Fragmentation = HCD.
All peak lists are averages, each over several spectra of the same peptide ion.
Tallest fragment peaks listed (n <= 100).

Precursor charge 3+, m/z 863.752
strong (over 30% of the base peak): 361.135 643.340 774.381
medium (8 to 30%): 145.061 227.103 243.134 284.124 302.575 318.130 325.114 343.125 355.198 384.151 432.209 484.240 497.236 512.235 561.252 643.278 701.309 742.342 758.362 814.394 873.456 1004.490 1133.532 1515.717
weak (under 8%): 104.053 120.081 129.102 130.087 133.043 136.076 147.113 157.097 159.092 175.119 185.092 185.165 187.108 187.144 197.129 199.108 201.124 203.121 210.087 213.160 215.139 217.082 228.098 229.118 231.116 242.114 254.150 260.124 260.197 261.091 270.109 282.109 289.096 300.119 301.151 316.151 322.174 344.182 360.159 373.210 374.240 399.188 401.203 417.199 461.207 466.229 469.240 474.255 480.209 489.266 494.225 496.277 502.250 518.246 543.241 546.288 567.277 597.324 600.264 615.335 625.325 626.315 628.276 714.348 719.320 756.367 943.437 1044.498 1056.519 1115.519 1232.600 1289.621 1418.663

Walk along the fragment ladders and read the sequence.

Converting the precursor at m/z 863.752 (3+) to neutral mass gives 2588.234 Da.

y series read C-terminus first; origin at water plus a proton (19.018):
y1 147.113: +128.095 = K
y2 260.197: +113.084 = L/I
y3 374.240: +114.043 = N
y4 489.266: +115.026 = D
y5 546.288: +57.022 = G
y6 643.340: +97.052 = P
y7 774.381: +131.041 = M
y8 873.456: +99.075 = V
y9 1004.490: +131.034 = M
y10 1133.532: +129.042 = E
y11 1232.600: +99.068 = V
y12 1289.621: +57.021 = G
y13 1418.663: +129.042 = E
y14 1515.717: +97.054 = P
Delta (MH+ - last y): 1073.52 = an unresolved gap

Start at 1.007 (a proton) and follow the b series from the N-terminus:
b? 145.061: +144.054 = possibly G + S
b? 361.135: +216.074 = possibly C + L/I, or D + T, or E + S
b? 561.252: +200.117 = possibly L/I + S, or T + V
b? 719.320: +158.068 = possibly A + S, or G + T

From b 719.320, y 1515.717 and the neutral mass: 355.21 = an unresolved gap

Sequence with mass gaps: [gap 144.054][gap 216.074][gap 200.117][gap 158.068][gap 355.21]PEGVEMVMPGDNLK. I and L are not distinguished.

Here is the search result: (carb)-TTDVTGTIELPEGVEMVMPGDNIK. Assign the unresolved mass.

Gap 144.054 -> (carb)-T (144.053)
Gap 216.074 -> TD (216.075)
Gap 200.117 -> VT (200.116)
Gap 158.068 -> GT (158.069)
Gap 355.21 -> IEL (355.211)
Its calculated mass is 2588.235 Da, and the precursor gives 2588.234.

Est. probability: 99%
Identified fragments: y6 643.34, y7 774.38, b3 361.14, y14 1515.72, b3-H2O 343.13, b1 145.06, int PEG 284.12, y8 873.46, y10 1133.53, int PEGVE 512.24, y9 1004.49, b5 561.25, int PE 227.10, int PGDNI 497.24, int PGDN 384.15, y14++ 758.36, int PEGVEM 643.28, b7-H2O 701.31, b8-H2O 814.39, int IE 243.13, b2-H2O 228.10, y12 1289.62, y3 374.24, y6-H2O 625.33, y1-H2O 129.10, y6-NH3 626.32, b10-H2O 1056.52, y1 147.11, int TI 215.14, int TDV 316.15, int PE-CO 199.11, y5 546.29, int VT 201.12, b6-H2O 600.26, y7-H2O 756.37, int GTIE 401.20, int TDVT 417.20, b9-H2O 943.44, y6++ 322.17, immonium M 104.05, b5-H2O 543.24, int EM 261.09, y1-NH3 130.09, int TIE 344.18, b7 719.32, int TGT-H2O 242.11, int PGD 270.11, int VE 229.12, int VEM 360.16, int TGT 260.12, int TI-H2O 197.13, int TI-CO 187.14, int TD 217.08, y10-H2O 1115.52, int GV 157.10, y13 1418.66, int MV-CO 203.12, y11 1232.60, y4 489.27, int MV 231.12, int TGTI 373.21, y2 260.20